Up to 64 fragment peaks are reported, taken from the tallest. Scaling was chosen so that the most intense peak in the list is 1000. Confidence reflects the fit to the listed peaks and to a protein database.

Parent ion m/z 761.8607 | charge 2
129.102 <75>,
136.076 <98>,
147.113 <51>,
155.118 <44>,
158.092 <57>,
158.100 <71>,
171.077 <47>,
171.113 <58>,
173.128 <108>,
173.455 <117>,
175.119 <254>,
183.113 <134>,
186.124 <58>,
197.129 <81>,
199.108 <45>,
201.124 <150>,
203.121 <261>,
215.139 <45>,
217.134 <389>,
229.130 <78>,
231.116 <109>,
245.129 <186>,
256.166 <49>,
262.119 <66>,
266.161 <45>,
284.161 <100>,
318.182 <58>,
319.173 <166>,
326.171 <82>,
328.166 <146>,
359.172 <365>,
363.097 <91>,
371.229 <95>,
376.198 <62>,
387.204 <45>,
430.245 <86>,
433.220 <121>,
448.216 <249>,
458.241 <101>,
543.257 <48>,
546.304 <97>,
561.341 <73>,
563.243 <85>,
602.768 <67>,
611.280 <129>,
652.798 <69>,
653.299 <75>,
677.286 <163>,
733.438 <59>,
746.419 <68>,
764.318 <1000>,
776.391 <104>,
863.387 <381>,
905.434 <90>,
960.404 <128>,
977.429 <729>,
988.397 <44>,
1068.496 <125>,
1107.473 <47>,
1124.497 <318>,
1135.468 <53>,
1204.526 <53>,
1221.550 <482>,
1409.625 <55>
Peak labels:
y1 +R: 175.119
y3 +SG: 319.173
y4 +E: 448.216
y5 +D: 563.243
y6 +N: 677.286
y7 +S: 764.318
y8 +V: 863.387
y9 +N: 977.429
y10 +F: 1124.497
y11 +P: 1221.550
y11^2: 611.280
y13 +ST: 1409.625
b2 +IS: 201.124
y1-17: 158.092
y9-17: 960.404
y10-17: 1107.473
y11-17^2: 602.768
y12-18^2: 652.798
b2-18: 183.113
b3-18: 284.161
a2: 173.128
internal TP-28: 171.113
internal TP: 199.108
internal PF-28: 217.134
internal PF: 245.129
internal FN: 262.119
internal PFN: 359.172
internal PFNV: 458.241
y12-18^2 iso1: 653.299
Possible identities:
1) ISTPFNVSNDESGR (prob. 99%)
Modifications: none
Precursor mass error: +0.6 ppm
Protein: Uncharacterized protein (HMPREF0397_1599, D5REG4)
Protein's organism: Fusobacterium nucleatum
Neutral mass: 1521.707 Da

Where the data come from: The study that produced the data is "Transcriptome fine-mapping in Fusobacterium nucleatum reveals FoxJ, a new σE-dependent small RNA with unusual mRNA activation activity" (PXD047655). Sample from Fusobacterium nucleatum subsp. nucleatum ATCC 23726. Experimental condition: strain: ATCC 23726; material: cells; genome: NZ_CP028109.1. Proteins were cut into peptides with trypsin. Instrument used: Orbitrap Fusion. Fragmentation used: HCD.